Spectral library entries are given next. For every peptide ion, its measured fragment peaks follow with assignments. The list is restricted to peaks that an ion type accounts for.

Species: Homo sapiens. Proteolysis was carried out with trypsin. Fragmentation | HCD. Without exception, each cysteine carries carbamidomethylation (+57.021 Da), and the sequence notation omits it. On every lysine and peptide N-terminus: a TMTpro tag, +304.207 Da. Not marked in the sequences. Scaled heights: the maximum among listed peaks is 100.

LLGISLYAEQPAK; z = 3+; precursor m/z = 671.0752
136.075 [79] <imm(Y)>
141.102 [8] <internal-PA-28>
169.097 [6] <internal-PA>
173.092 [8] <internal-AE-28>
201.087 [13] <internal-AE>
201.123 [3] <internal-IS>
207.113 [8] <internal-YA-28>
235.107 [8] <internal-YA>
240.098 [8] <internal-EQ-18>
258.108 [4] <internal-EQ>
305.215 [13] <cleaved tag>
310.209 [15] <y3(2+)>
390.305 [5] <a1>
418.299 [20] <b1>
451.321 [46] <y1>
522.358 [31] <y2>
531.383 [21] <b2>
588.405 [40] <b3>
619.410 [100] <y3>
673.494 [7] <a4>
701.489 [32] <b4>
729.457 [5] <y4-18>
730.443 [14] <y4-17>
770.510 [60] <b5-18>
788.520 [61] <b5>
873.608 [5] <a6>
876.511 [3] <y5>
883.594 [28] <b6-18>
901.604 [40] <b6>
1036.672 [3] <a7>
1064.667 [9] <b7>
1135.706 [5] <b8>
How sure: 0.99

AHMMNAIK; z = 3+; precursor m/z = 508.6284
110.071 [54] <imm(H)>
158.092 [4] <internal-NA-28>
186.087 [4] <internal-NA>
235.093 [3] <internal-MM-28>
246.090 [6] <internal-MN>
257.159 [86] <b2(2+)>
263.088 [3] <internal-MM>
269.107 [3] <internal-HM>
299.171 [1] <internal-NAI>
305.215 [9] <cleaved tag>
317.128 [5] <internal-MNA>
322.680 [35] <b3(2+)>
348.257 [7] <a1>
375.248 [2] <y4(2+)>
376.252 [56] <b1>
377.131 [3] <internal-MMN>
388.200 [9] <b4(2+)>
445.221 [27] <b5(2+)>
451.321 [67] <y1>
480.740 [12] <b6(2+)>
485.316 [16] <a2>
513.311 [100] <b2>
564.404 [26] <y2>
616.356 [5] <a3>
635.441 [15] <y3>
644.351 [14] <b3>
732.456 [4] <y4-17>
749.484 [12] <y4>
775.393 [3] <b4>
880.526 [4] <y5>
889.432 [3] <b5>
960.475 [1] <b6>
How sure: 0.99

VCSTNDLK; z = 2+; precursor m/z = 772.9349
305.217 [66] <cleaved tag>
376.292 [43] <a1>
404.286 [92] <b1>
451.323 [71] <y1>
564.317 [21] <b2>
564.406 [91] <y2>
679.435 [25] <y3>
752.396 [17] <b4>
793.479 [27] <y4>
981.459 [100] <b6>
1094.545 [29] <b7>
1141.585 [34] <y7>
How sure: 0.99